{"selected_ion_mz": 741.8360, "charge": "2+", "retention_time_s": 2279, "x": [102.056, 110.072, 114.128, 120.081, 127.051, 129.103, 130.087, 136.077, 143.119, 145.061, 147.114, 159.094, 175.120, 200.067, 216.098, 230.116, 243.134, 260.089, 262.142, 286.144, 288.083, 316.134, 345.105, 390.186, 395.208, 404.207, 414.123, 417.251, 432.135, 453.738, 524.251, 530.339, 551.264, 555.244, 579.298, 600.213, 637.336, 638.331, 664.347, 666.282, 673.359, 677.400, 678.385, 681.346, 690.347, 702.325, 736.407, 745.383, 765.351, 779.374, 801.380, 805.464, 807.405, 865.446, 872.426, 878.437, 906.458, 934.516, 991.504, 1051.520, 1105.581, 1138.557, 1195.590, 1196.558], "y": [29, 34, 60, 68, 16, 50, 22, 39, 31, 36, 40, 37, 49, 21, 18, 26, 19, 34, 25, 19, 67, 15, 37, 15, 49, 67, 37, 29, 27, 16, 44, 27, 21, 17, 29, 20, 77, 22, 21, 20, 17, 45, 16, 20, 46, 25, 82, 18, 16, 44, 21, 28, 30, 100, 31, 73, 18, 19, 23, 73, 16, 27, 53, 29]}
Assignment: [+57.0215]-DDGSWEVIEGYR (confidence 75%)
Fragment annotation: 865.446 y7, 736.407 y6, 637.336 y5, 1051.520 y8, 288.083 b2, 1195.590 y10, 395.208 y3, 175.120 y1, 524.251 y4, 136.077 imm(Y), 414.123 b4-H2O, 345.105 b3, 159.094 imm(W), 145.061 a1, 260.089 a2, 102.056 imm(E), 1138.557 y9, 432.135 b4, 600.213 b5-H2O, 243.134 int IE

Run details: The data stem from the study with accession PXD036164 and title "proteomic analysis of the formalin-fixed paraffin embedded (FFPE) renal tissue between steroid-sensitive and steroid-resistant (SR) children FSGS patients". The biological source of the sample is Homo sapiens. The sample: material: kidney biopsy, formalin-fixed paraffin-embedded; clinical group: focal segmental glomerulosclerosis (children). Digestion protease: trypsin. Instrument and fragmentation method: Q Exactive HF, HCD.